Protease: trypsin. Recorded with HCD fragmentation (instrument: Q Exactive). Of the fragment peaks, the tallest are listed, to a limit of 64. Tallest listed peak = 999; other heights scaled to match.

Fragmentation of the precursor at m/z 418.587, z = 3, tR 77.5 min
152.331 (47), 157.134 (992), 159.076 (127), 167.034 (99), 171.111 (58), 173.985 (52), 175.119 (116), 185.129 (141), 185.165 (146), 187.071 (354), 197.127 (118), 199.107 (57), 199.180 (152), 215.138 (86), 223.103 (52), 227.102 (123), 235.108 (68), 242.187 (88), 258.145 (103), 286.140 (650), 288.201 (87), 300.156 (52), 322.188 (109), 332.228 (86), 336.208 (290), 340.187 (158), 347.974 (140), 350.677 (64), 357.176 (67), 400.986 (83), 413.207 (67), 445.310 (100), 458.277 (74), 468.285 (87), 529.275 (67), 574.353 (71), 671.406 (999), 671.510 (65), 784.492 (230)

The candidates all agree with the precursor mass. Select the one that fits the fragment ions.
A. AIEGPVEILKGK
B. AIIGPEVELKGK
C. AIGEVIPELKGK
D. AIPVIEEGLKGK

C fits best.

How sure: very high, 99%
Annotation: {"y3": 332.23, "y4": 445.31, "y5": 574.35, "y6": 671.41, "y6(2+)": 336.21, "y7": 784.49, "b2": 185.13, "a2": 157.13, "internal GE-28": 159.08, "internal IG": 171.11, "internal GE": 187.07, "internal PE-28": 199.11, "internal PE": 227.10, "internal LK": 242.19, "internal GEV": 286.14, "internal IGE": 300.16, "internal IPE": 340.19}